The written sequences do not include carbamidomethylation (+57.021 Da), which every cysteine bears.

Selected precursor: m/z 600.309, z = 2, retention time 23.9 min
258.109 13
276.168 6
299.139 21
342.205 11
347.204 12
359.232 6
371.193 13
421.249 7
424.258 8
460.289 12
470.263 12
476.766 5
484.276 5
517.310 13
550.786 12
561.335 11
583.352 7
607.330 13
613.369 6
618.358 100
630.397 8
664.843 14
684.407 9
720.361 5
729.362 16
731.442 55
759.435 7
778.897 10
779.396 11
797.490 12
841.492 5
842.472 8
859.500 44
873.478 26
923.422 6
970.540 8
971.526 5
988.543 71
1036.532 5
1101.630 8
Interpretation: YYNELSAALR 90%
Molecular formula: C54H82N14O17; Calculated mass: 1198.5982 Da; Backbone bonds with an ion: 5 of 9; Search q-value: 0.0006
Interpreted peaks: 299.139 [a2], 517.310 [y5], 613.369 [y6-NH3], 630.397 [y6], 759.435 [y7], 873.478 [y8], 1036.532 [y9]
Probably co-isolated: VLEQLGTLATR, 2+, precursor 600.85. Ions: 276.168 [y2], 342.205 [b3], 347.204 [y3], 460.289 [y4], 470.263 [b4], 561.335 [y5], 618.358 [y6], 731.442 [y7], 859.500 [y8], 988.543 [y9], 1101.630 [y10]

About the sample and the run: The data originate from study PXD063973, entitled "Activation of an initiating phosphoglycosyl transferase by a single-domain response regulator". The biological source of the sample is Myxococcus xanthus DK 1622. Sample conditions: strain: DK1622 background; material: cells. The protease here was trypsin. Tandem mass spectra were obtained on Orbitrap Exploris 480 by means of HCD fragmentation.